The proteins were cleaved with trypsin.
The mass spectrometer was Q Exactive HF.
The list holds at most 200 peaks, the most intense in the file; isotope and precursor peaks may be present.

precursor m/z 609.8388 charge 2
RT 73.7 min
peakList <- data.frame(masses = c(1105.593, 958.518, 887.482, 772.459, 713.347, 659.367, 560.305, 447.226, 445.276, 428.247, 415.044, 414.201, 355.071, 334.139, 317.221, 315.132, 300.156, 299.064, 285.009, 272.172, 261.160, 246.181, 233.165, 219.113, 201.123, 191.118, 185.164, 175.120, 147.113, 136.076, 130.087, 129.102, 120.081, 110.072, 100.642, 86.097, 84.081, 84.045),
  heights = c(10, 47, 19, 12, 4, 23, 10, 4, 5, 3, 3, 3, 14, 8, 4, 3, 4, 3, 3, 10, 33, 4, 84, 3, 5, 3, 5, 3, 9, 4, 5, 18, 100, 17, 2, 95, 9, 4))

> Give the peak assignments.
147.113 is y1; 246.181 is y2; 317.221 is y3; 445.276 is y4; 772.459 is y7; 887.482 is y8; 958.518 is y9; 1105.593 is y10; 261.160 is b2; 447.226 is b4; 560.305 is b5; 659.367 is b6; 129.102 is y1-H2O; 130.087 is y1-NH3; 428.247 is y4-NH3; 233.165 is a2; 191.118 is internal FA-CO; 219.113 is internal FA; 300.156 is internal ADI; 315.132 is internal DQA; 334.139 is internal FAD; 414.201 is internal VDQA; 84.045 is immonium Q-NH3; 84.081 is immonium K-NH3; 86.097 is immonium L/I; 120.081 is immonium F

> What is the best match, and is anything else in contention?
LFADIVDQAVK
Confidence in the match: 99%

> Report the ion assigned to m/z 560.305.
The peak at m/z 560.305 is b5: the first 5 residues (LFADI), charge 1+.

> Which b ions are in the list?
b2, b4, b5 and b6.